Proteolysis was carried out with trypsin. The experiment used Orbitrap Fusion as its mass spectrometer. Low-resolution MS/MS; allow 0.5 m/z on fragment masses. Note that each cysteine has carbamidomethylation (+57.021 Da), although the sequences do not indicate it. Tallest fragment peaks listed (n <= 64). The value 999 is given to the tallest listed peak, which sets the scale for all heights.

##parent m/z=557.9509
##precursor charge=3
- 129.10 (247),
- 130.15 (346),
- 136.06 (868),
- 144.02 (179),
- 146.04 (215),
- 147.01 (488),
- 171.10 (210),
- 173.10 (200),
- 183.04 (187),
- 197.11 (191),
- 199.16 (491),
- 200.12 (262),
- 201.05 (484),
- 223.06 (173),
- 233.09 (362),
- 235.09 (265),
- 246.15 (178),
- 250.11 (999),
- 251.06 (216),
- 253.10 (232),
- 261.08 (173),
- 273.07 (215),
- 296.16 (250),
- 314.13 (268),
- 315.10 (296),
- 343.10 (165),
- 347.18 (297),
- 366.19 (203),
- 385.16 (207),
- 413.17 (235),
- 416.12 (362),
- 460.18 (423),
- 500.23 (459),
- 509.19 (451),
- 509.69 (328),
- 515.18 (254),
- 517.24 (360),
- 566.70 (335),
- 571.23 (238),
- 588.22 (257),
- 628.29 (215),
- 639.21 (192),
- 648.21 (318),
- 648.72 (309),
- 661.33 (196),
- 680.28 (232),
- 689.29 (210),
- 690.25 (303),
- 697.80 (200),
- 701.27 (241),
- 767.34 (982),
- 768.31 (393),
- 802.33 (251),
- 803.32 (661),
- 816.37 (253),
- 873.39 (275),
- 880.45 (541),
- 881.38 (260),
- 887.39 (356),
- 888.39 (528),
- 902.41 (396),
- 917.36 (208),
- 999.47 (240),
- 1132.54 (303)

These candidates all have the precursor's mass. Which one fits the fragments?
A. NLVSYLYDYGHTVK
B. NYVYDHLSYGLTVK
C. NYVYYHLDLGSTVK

B, that is, NYVYDHLSYGLTVK.

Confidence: very strong, 99%
Fragment matches:
129.10 y1-18
136.06 Y immonium
147.01 y1
246.15 y2
250.11 a2
261.08 b2-17
347.18 y3
460.18 y4
500.23 y5-17 or y9-18^2
509.19 y9^2
517.24 y5
566.70 y10^2
639.21 y11-18^2
648.21 y11^2
680.28 y6
697.80 y12^2
767.34 y7
768.31 y7 isotope
880.45 y8
881.38 y8 isotope
999.47 y9-18
1132.54 y10